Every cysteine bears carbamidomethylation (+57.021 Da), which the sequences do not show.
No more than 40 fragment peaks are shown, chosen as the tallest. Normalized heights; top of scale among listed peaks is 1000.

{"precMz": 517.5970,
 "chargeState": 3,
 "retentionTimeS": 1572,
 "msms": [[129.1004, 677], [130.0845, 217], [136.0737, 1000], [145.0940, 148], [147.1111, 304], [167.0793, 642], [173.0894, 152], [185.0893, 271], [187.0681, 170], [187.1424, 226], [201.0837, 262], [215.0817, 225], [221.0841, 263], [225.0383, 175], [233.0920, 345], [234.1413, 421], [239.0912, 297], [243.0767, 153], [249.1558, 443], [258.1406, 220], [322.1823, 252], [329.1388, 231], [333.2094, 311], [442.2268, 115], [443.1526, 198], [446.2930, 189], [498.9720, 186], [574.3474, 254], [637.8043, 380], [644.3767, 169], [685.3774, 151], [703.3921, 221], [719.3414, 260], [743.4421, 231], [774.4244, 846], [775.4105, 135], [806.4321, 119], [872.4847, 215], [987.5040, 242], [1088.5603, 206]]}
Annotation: 136.0737 (Imm-Y), 129.1004 (y1-H2O), 249.1558 (a2), 637.8043 (y11++), 147.1111 (y1), 719.3414 (y12++), 987.5040 (y8), 743.4421 (y6), 258.1406 (y2-NH3), 130.0845 (y1-NH3), 872.4847 (y7), 1088.5603 (y9), 644.3767 (y5)
Proposed peptide: IYGETDEVNRVQK (99%)
Theoretical neutral mass: 1549.7736 Da | Precursor error: -2.9 ppm | Share of listed intensity explained: 40% | Backbone bonds with an ion: 8 of 12 | Protein match: Magnesium protoporphyrin IX methyltransferase, chloroplastic (CHLM, Q9SW18) | Species: Arabidopsis thaliana | Stretches of unproven order: G3-E4, N9-Q12
Likely co-fragmented peptide: EMAEQIVSK (2+), giving 234.1413 (y2), 333.2094 (y3), 446.2930 (y4), 574.3474 (y5), 703.3921 (y6), 774.4244 (y7)

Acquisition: organism=Arabidopsis thaliana. Peptides were produced with trypsin as the protease. Instrument: Orbitrap Exploris 480; fragmentation: HCD.